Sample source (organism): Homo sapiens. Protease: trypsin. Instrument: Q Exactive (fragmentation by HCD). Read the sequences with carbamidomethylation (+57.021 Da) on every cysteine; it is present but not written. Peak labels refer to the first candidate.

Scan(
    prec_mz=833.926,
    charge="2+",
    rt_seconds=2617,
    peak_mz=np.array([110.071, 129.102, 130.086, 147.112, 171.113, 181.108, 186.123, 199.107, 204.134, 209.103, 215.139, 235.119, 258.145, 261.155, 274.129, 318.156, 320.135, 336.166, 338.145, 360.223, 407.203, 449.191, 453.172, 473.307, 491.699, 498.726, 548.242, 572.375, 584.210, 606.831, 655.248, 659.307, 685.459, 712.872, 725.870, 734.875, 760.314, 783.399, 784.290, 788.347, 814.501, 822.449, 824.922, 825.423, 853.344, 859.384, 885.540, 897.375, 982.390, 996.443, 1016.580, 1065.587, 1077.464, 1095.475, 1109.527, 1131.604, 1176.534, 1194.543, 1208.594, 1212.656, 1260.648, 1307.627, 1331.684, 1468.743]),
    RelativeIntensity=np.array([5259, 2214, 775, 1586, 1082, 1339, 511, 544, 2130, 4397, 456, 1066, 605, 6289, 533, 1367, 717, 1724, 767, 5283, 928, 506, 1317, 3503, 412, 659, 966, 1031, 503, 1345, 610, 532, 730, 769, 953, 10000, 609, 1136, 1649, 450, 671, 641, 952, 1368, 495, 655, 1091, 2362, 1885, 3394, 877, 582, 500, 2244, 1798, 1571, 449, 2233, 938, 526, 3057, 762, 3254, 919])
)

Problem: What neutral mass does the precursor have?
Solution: The m/z less the proton mass (1.00728), all multiplied by 2, is 1665.837 Da.

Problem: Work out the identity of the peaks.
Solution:
  110.071 Imm-H
  129.102 y1-H2O
  130.086 y1-NH3
  147.112 y1
  171.113 a2
  181.108 HA-CO internal
  186.123 y2-H2O
  199.107 b2
  204.134 y2
  209.103 HA internal
  235.119 PH internal
  261.155 y3
  318.156 b3-H2O
  320.135 HAE-H2O internal
  336.166 b3
  338.145 HAE internal
  360.223 y4
  407.203 b4
  453.172 HAED internal
  473.307 y5
  491.699 b9++
  548.242 b10++
  572.375 y6
  685.459 y7
  725.870 y14-H2O++
  734.875 y14++
  783.399 y15++
  814.501 y8
  824.922 parent-H2O++
  825.423 parent-H2O++ iso1
  853.344 b8
  885.540 y9
  982.390 b9
  1016.580 y10
  1077.464 b10-H2O
  1095.475 b10
  1131.604 y11
  1176.534 b11-H2O
  1194.543 b11
  1260.648 y12
  1307.627 b12
  1331.684 y13
  1468.743 y14

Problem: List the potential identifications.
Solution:
  TPHAEDMAELVIVGGK (99%)

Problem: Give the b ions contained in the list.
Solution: b2, b3, b4, b8, b9, b10, b11 and b12.

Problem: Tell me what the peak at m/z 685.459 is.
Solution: The signal at m/z 685.459 is annotated y7: the last 7 residues (LVIVGGK), charge 1+.